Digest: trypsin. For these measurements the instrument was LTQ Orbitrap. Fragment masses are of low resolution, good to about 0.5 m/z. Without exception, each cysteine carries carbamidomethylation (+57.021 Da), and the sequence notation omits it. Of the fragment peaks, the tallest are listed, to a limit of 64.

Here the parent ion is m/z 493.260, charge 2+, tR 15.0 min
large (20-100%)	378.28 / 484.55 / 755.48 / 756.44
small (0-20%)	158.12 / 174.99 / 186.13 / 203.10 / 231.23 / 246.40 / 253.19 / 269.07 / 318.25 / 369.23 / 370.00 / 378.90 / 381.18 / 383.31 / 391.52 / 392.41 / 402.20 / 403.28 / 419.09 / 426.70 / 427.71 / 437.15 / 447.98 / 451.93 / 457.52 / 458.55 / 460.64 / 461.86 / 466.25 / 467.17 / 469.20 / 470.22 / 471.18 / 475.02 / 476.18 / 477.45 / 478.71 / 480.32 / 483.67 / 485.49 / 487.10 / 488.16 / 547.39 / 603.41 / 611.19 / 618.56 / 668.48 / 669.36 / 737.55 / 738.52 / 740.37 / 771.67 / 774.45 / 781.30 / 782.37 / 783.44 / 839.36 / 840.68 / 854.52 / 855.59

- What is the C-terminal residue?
  K, lysine.

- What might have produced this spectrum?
  MVSGIDHVK
Estimated probability: 99%

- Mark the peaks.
  383.31 is y(3), 668.48 is y(6), 755.48 is y(7), 378.28 is y(7)^2, 854.52 is y(8), 231.23 is b(2), 318.25 is b(3), 603.41 is b(6), 740.37 is b(7), 839.36 is b(8), 737.55 is y(7)-18, 470.22 is b(5)-18, 203.10 is a(2), 484.55 is parent-18^2, 669.36 is y(6) M+1, 756.44 is y(7) M+1

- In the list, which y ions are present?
  y3, y6, y7 and y8.

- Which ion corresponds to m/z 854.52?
  Peak m/z 854.52 -> y(8): the last 8 residues (VSGIDHVK), charge 1+.

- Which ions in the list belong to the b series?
  b2, b3, b6, b7 and b8.